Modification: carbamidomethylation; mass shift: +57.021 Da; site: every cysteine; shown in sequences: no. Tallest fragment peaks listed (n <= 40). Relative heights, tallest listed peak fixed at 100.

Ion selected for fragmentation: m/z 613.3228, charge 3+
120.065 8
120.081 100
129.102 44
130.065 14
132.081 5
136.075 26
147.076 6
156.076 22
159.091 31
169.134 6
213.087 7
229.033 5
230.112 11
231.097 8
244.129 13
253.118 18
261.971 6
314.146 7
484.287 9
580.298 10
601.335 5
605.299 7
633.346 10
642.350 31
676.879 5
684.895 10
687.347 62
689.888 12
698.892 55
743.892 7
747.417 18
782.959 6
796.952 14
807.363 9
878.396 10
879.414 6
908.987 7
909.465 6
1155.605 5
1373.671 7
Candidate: KVADGKSVTGTDVDIVFS (low, 60%)
Matched peaks:
120.081	immonium F
253.118	y2
580.298	y5
687.347	b14++
743.892	b15++
1373.671	b14

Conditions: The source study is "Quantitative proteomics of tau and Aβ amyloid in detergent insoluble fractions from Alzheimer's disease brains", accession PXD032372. The sample is from Homo sapiens. Cleaved with Lys-N. Fragmentation: HCD; instrument: Orbitrap Eclipse.